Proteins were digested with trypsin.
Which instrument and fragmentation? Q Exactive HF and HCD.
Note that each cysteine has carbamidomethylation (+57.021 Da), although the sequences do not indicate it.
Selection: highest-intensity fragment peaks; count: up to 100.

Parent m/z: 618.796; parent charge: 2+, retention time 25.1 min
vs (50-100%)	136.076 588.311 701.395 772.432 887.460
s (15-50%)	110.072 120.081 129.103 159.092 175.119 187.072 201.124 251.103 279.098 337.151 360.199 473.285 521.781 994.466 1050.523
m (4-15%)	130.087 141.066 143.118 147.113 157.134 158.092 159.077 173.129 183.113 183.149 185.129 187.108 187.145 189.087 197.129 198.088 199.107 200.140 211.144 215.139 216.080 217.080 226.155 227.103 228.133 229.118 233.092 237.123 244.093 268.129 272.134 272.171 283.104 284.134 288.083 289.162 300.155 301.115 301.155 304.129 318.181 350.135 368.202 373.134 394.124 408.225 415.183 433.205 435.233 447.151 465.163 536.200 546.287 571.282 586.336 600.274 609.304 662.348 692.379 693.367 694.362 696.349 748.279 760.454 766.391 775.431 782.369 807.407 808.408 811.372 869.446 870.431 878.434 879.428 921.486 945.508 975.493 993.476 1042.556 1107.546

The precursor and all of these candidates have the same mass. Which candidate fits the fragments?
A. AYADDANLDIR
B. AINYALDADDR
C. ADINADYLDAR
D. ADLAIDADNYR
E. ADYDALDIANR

E, namely ADYDALDIANR.

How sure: 99%
Ion assignments: 136.076 Y immonium | 157.134 AL-CO internal | 158.092 y1-NH3 | 159.077 a2 | 175.119 y1 | 185.129 AL internal | 187.072 b2 | 201.124 LD-CO internal | 229.118 LD internal | 251.103 DY-CO internal | 272.134 y2-NH3 | 279.098 DY internal | 289.162 y2 | 300.155 DAL internal | 350.135 b3 | 360.199 y3 | 394.124 DYD internal | 415.183 DALD internal | 435.233 y8-H2O 2+ | 447.151 b4-H2O | 465.163 b4 | 473.285 y4 | 536.200 b5 | 571.282 y5-NH3 | 588.311 y5 | 701.395 y6 | 772.432 y7 | 869.446 y8-H2O | 870.431 y8-NH3 | 887.460 y8 | 1050.523 y9